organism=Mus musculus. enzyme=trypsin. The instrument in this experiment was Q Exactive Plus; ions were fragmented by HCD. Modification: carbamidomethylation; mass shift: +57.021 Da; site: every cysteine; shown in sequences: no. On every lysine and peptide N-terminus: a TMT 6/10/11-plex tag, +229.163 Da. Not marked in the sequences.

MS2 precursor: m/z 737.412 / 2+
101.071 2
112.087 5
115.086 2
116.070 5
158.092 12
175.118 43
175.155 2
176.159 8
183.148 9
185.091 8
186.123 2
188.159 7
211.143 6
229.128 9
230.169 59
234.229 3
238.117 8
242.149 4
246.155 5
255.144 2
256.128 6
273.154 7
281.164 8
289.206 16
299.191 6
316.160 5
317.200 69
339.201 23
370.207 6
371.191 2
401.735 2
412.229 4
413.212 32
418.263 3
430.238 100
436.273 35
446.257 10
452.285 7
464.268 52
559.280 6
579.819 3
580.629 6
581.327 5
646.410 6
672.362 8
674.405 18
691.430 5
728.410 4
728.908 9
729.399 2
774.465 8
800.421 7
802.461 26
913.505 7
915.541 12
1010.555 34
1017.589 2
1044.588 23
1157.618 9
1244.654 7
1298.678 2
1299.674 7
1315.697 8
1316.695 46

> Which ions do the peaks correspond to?
immonium Q 101.071, immonium R-NH3 112.087, y1-NH3 158.092, y1 175.118, int. PL-CO 183.148, int. PS 185.091, int. PL 211.143, y2-NH3 229.128, cleaved tag 230.169, int. PSA-H2O 238.117, int. LQ 242.149, y2 246.155, int. PSA 256.128, a1 289.206, y3-NH3 316.160, b1 317.200, int. PLQ 339.201, int. QLE 371.191, y4-H2O 412.229, y4-NH3 413.212, y4 430.238, a2 436.273, b2-H2O 446.257, int. PLQL 452.285, b2 464.268, y5 559.280, int. PLQLE 581.327, a4 646.410, y6 672.362, b4 674.405, parent-H2O++ 728.410, a5 774.465, y7 800.421, b5 802.461, y8 913.505, b6 915.541, y9 1010.555, b7 1044.588, y10 1157.618

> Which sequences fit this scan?
SFPLQLEPSAR
Assignment confidence: almost certain, 99%
Alternatives: none close